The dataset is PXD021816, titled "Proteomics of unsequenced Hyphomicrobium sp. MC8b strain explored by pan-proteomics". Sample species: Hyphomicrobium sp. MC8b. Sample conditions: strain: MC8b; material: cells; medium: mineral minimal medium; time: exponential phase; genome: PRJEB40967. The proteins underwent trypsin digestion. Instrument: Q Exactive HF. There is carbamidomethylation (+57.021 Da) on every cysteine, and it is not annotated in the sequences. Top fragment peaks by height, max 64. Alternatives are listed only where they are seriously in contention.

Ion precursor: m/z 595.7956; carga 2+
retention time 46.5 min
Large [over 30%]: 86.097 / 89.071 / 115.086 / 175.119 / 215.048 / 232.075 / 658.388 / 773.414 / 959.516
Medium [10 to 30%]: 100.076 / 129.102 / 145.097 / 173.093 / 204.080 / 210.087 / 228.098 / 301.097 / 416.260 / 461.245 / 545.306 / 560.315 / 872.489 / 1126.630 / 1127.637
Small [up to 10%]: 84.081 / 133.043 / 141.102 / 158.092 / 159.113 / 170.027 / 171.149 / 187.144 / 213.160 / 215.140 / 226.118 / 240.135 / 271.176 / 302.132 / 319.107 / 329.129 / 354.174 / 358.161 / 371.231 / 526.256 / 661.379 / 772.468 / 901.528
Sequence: ACSVDIEQLR
Assignment confidence: 50%
Other contenders: ACSVDLEQLR [50%]
Leucine and isoleucine cannot be told apart here.
Measured neutral mass: 1189.577 Da
Ions assigned, taking the likeliest candidate: 959.516 is y8 | 773.414 is y6 | 86.097 is imm(L/I) | 658.388 is y5 | 232.075 is b2 | 175.119 is y1 | 872.489 is y7 | 545.306 is y4 | 204.080 is a2 | 416.260 is y3 | 301.097 is b3-H2O | 133.043 is imm(C(cam)) | 319.107 is b3 | 271.176 is y2-NH3 | 358.161 is int. DIE | 158.092 is y1-NH3 | 302.132 is int. SVD